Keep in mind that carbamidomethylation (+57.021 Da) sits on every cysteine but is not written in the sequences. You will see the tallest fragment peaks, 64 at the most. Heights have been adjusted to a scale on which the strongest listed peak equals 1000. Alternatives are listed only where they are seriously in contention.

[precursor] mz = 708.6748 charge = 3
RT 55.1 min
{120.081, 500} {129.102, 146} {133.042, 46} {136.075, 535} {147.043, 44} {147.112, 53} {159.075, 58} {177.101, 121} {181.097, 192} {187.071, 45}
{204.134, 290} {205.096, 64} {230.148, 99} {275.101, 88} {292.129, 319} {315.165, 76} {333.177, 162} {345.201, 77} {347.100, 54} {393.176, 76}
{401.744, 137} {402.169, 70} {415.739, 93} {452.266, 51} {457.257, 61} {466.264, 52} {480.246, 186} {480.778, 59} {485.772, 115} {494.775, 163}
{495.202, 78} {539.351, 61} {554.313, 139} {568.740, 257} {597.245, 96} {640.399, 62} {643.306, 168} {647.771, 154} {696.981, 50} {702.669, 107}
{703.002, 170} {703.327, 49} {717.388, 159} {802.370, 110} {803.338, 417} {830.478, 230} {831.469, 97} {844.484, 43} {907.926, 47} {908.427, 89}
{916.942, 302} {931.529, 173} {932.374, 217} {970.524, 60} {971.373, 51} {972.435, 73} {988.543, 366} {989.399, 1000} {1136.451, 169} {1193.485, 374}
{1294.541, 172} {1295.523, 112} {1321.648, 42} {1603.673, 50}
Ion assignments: y8 (989.399) | immonium Y (136.075) | immonium F (120.081) | y6 (803.338) | y10 (1193.485) | b9 (988.543) | b2 (292.129) | y16++ (916.942) | y2 (204.134) | y9++ (568.740) | b7 (830.478) | y7 (932.374) | y4 (480.246) | b8 (931.529) | y11 (1294.541) | precursor-NH3+++ (703.002) | y9 (1136.451) | y5 (643.306) | b9++ (494.775) | y3 (333.177) | b6 (717.388) | y11++ (647.771) | y1-H2O (129.102) | GF-CO internal (177.101) | b9-H2O++ (485.772) | y14++ (802.370) | precursor-H2O+++ (702.669) | TK internal (230.148) | y10++ (597.245) | b7++ (415.739) | y16-NH3++ (908.427) | b2-NH3 (275.101) | y8++ (495.202) | b3 (393.176) | y3-H2O (315.165) | y6++ (402.169) | GF internal (205.096) | b8-H2O++ (457.257) | b9-H2O (970.524) | TG internal (159.075) | GEC internal (347.100) | y1 (147.112) | b8++ (466.264) | y16-H2O++ (907.926) | immonium C(cam) (133.042) | GE internal (187.071)
Peptide candidates:
1. YQTKPVLTGFGECYFEGK | 0.99
Modified residues: only the fixed ones; Elemental formula: C98H142N22O29S; Calculated mass: 2123.0034 Da; From protein: Pre-mRNA-splicing factor sap145 (sap145, Q9UUI3); Protein positions: 289-306; Protein's organism: Schizosaccharomyces pombe; Order not fixed by the main ion series: Y1-Q2, P5-V6

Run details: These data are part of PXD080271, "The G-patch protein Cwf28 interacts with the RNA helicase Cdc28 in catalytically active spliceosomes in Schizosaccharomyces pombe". The sample comes from Schizosaccharomyces pombe. Experimental condition: strain: h- cwf28-TAP::KanMX4; genotype: Cwf28 C-terminally TAP-tagged; material: tandem affinity purification eluate from cells; treatment: bait: Cwf28-TAP; medium: YE + 5S, 32 °C; extract: tandem affinity purification, tryptic digest. Proteolysis was carried out with trypsin. Instrument and fragmentation method: LTQ Orbitrap Elite, HCD.